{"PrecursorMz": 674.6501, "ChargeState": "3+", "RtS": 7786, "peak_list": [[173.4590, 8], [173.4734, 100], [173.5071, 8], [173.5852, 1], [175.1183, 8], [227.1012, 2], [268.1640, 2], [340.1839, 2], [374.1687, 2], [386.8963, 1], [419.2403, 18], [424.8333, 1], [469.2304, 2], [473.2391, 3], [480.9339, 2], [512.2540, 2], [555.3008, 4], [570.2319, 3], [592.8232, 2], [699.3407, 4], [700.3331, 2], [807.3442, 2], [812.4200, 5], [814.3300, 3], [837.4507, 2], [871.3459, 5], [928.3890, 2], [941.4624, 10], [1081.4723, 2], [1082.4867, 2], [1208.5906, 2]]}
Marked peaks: 175.1183 = y1; 419.2403 = y3; 570.2319 = y4; 814.3300 = y6; 871.3459 = y7; 1081.4723 = y9; 374.1687 = b3; 473.2391 = b4; 699.3407 = b6; 812.4200 = b7; 941.4624 = b8; 807.3442 = y7-64; 268.1640 = PLG internal; 340.1839 = PEL internal; 469.2304 = PELE internal; 512.2540 = PLGPM[+15.9949] internal
Interpretation: FPEVPELEPLGPM[+15.9949]C[+47.9847]PFR, possible; else FPEVPELEPLGP[+15.9949]MC[+47.9847]PFR, unlikely
The site of the modification is ambiguous.
Measured neutral mass: 2020.928 Da

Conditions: The sample was sourced from Sus scrofa. Experimental condition: material: small intestinal submucosa; treatment: decellularized (commercial). The proteins had been digested by trypsin. The data come from Orbitrap Fusion.